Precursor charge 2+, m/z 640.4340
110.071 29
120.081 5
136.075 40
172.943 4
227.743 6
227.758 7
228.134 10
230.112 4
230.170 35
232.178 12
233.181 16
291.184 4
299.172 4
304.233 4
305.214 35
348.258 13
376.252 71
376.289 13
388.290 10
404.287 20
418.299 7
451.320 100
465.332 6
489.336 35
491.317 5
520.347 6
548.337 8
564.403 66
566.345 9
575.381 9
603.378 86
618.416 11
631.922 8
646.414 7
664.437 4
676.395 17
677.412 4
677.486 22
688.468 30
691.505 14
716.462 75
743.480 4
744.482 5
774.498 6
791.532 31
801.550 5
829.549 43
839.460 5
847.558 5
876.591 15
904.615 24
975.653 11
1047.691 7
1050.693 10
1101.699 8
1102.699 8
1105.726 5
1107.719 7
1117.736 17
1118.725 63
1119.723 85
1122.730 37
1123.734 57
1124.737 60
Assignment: [+304.2071]-ALGGLLK[+304.2071] (doubtful); else [+304.2071]-ALGGILK[+304.2071] (doubtful); else [+304.2071]-AIGGIIK[+304.2071] (doubtful)
Measured neutral mass: 1278.853 Da
Peak annotations under the best match: y1 at 451.320; y2 at 564.403; y3 at 677.486; y5 at 791.532; y6 at 904.615; b1 at 376.252; b2 at 489.336; b4 at 603.378; b5 at 716.462; b6 at 829.549; y5-17 at 774.498; a1 at 348.258; a4 at 575.381; a5 at 688.468; a6 at 801.550; prec-17^2 at 631.922; int(LGG) at 228.134; cleaved tag at 305.214

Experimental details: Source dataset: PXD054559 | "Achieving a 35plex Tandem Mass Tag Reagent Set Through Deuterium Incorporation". Taxonomy: Homo sapiens. Sample details: material: cells. The protease here was trypsin. Method used for fragmentation: HCD.